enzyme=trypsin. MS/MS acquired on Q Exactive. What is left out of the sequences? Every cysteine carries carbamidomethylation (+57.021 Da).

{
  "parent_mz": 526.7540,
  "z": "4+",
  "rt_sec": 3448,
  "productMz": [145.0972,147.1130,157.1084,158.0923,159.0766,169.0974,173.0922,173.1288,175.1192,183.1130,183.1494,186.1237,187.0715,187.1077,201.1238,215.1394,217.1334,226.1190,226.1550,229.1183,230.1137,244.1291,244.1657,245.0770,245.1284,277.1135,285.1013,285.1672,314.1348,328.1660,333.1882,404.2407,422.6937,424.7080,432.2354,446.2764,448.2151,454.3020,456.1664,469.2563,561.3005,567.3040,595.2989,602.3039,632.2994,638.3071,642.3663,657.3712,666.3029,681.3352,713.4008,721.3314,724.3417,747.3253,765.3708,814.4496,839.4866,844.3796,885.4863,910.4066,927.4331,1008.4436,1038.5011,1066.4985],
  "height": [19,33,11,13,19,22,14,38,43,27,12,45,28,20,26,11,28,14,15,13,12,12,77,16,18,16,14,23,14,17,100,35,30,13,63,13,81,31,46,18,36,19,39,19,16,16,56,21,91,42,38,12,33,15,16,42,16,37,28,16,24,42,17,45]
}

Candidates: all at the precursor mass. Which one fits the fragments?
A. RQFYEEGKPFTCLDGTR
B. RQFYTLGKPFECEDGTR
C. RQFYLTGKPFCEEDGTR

(A)
Totals of matched b and y ions: 12 for A, 7 for B and 7 for C.

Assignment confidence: 0.99
Peak identities:
mz,ion
157.1084,y1-H2O
158.0923,y1-NH3
175.1192,y1
285.1672,b2
333.1882,y3
404.2407,a3
432.2354,b3
448.2151,y4
561.3005,y5
567.3040,a4
595.2989,b4
721.3314,y6
724.3417,b5
910.4066,b7
1038.5011,b8
1066.4985,y9